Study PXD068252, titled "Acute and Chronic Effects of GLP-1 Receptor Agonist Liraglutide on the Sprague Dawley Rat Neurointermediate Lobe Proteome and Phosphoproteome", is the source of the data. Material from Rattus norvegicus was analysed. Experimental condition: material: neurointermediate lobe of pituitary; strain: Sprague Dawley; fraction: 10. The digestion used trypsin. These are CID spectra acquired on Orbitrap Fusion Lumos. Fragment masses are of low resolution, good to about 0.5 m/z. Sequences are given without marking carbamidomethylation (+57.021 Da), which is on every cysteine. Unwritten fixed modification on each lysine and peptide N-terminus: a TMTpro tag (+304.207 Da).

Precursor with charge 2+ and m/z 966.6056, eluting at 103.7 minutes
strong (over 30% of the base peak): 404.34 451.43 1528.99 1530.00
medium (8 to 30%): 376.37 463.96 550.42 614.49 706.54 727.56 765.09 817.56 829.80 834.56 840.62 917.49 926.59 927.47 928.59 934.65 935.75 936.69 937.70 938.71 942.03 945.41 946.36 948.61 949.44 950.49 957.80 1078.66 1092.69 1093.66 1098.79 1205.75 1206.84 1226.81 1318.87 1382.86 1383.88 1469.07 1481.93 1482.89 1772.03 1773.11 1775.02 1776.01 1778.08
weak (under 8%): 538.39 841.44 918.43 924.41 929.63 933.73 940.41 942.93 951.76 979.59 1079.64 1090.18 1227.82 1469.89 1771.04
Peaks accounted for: 451.43 [y1], 550.42 [y2], 706.54 [y4], 834.56 [y5], 1092.69 [y7], 1205.75 [y8], 1318.87 [y9], 1528.99 [y11], 765.09 [y11²⁺], 404.34 [b1], 614.49 [b3], 727.56 [b4], 840.62 [b5], 1098.79 [b7], 1226.81 [b8], 1382.86 [b10], 1481.93 [b11], 817.56 [y5-NH3], 951.76 [b6-H2O], 376.37 [a1], 957.80 [p-H2O²⁺], 841.44 [b5 M+1], 1093.66 [y7 M+1], 1206.84 [y8 M+1], 1227.82 [b8 M+1], 1383.88 [b10 M+1], 1482.89 [b11 M+1], 1530.00 [y11 M+1]
Proposed sequence: VPLLLEEQGVVK
Probability: 0.99
Modifications: only the fixed ones; Monoisotopic mass: 1931.1952 Da; Intensity explained: 61%; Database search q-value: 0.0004; Protein: CTP synthase 2 (Ctps2, Q5U2N0); Residues: 253-264; Precursor neutral mass: 1931.197 Da; Order not fixed by the main ion series: P2-L3, G9-V10